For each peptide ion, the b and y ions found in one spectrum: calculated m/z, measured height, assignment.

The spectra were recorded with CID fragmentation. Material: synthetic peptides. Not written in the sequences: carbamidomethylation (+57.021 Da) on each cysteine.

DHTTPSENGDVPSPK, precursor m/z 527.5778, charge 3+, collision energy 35
214.629	29 (y4^2)
244.166	88 (y2)
253.093	29 (b2)
264.163	29 (y5^2)
320.140	44 (b6^2)
331.198	88 (y3)
354.141	29 (b3)
384.662	147 (b7^2)
407.209	368 (y8^2)
428.250	1000 (y4)
441.683	250 (b8^2)
455.188	177 (b4)
470.194	309 (b9^2)
471.730	88 (y9^2)
552.241	29 (b5)
563.772	103 (y11^2)
577.241	559 (b11^2)
625.768	29 (b12^2)
639.273	162 (b6)
642.346	221 (y6)
669.284	59 (b13^2)
699.367	338 (y7)
768.316	250 (b7)
813.410	191 (y8)
1054.407	44 (b10)

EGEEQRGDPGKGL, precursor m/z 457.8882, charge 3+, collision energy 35
187.071	10 (b2)
189.123	10 (y2)
236.150	470 (y5^2)
293.663	20 (y6^2)
322.174	10 (y7^2)
365.162	30 (b6^2)
374.240	40 (y4)
393.672	30 (b7^2)
400.225	390 (y8^2)
445.157	10 (b4)
451.186	100 (b8^2)
464.254	170 (y9^2)
471.293	1000 (y5)
499.712	20 (b9^2)
528.223	10 (b10^2)
528.775	210 (y10^2)
573.215	20 (b5)
586.320	70 (y6)
592.271	30 (b11^2)
593.297	30 (y11^2)
620.781	80 (b12^2)
621.807	50 (y12^2)
643.341	90 (y7)

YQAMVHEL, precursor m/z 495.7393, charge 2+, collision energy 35
292.129	450 (b2)
363.166	130 (b3)
365.671	10 (b6^2)
398.203	100 (y3)
414.208	30 (y7^2)
430.192	130 (b7^2)
593.275	30 (b5)
628.312	150 (y5)
699.349	1000 (y6)
730.334	30 (b6)
827.408	20 (y7)
859.377	10 (b7)

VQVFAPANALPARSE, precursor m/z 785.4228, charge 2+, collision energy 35
228.134	30 (b2)
327.203	70 (b3)
391.194	20 (y3)
429.227	70 (y8^2)
462.231	10 (y4)
474.271	40 (b4)
513.272	30 (y10^2)
545.308	180 (b5)
548.791	20 (y11^2)
559.283	930 (y5)
622.325	10 (y12^2)
668.380	40 (b13^2)
672.367	240 (y6)
711.896	60 (b14^2)
713.398	30 (b7)
743.405	50 (y7)
827.441	20 (b8)
857.448	50 (y8)
898.478	80 (b9)
928.485	20 (y9)
1011.562	500 (b10)
1025.537	1000 (y10)
1096.575	260 (y11)
1108.615	20 (b11)
1179.652	20 (b12)
1243.643	240 (y12)
1342.711	160 (y13)

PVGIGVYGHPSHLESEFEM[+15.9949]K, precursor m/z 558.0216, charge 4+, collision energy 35
197.128	90 (b2)
254.150	30 (b3)
294.148	70 (y2)
367.234	30 (b4)
393.671	20 (y6^2)
401.209	30 (b12^3)
418.189	10 (y10^3)
424.255	20 (b5)
438.903	40 (b13^3)
440.737	120 (b9^2)
481.917	360 (b14^3)
489.264	20 (b10^2)
496.226	50 (y12^3)
510.928	70 (b15^3)
514.734	60 (y8^2)
515.233	70 (y13^3)
523.324	80 (b6)
532.780	20 (b11^2)
569.587	50 (y14^3)
570.259	110 (y4)
583.263	20 (y9^2)
601.309	240 (b12^2)
602.610	90 (y15^3)
621.617	380 (y16^3)
626.779	20 (y10^2)
645.979	140 (b18^3)
657.851	120 (b13^2)
659.312	50 (y17^3)
675.306	280 (y11^2)
678.319	1000 (y18^3)
686.387	20 (b7)
694.991	30 (b19^3)
699.302	50 (y5)
711.342	280 (y19^3)
722.373	60 (b14^2)
743.409	60 (b8)
772.346	160 (y13^2)
786.334	190 (y6)
830.410	40 (b16^2)
853.878	290 (y14^2)
880.468	10 (b9)
903.944	40 (b17^2)
915.376	80 (y7)
931.923	220 (y16^2)
1028.460	20 (y8)

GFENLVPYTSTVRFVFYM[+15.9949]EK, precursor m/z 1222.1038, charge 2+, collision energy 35
423.191	10 (y3)
448.183	20 (b4)
561.267	100 (b5)
586.254	10 (y4)
660.335	100 (b6)
668.342	10 (y10^2)
711.858	20 (y11^2)
733.323	100 (y5)
832.391	70 (y6)
843.913	20 (y13^2)
855.946	20 (b15^2)
892.440	430 (y14^2)
920.451	50 (b8)
929.480	50 (b16^2)
941.974	60 (y15^2)
979.459	50 (y7)
998.516	30 (y16^2)
1011.012	30 (b17^2)
1021.499	50 (b9)
1055.537	180 (y17^2)
1084.530	30 (b18^2)
1108.531	20 (b10)
1120.059	60 (y18^2)
1135.560	80 (y8)
1149.051	110 (b19^2)
1193.593	210 (y19^2)
1209.579	30 (b11)
1308.647	20 (b12)
1335.677	40 (y10)
1422.709	70 (y11)
1464.748	40 (b13)
1523.756	50 (y12)
1611.817	50 (b14)
1686.820	40 (y13)
1710.885	160 (b15)
1783.872	1000 (y14)
1857.953	100 (b16)
1882.941	90 (y15)
1996.025	20 (y16)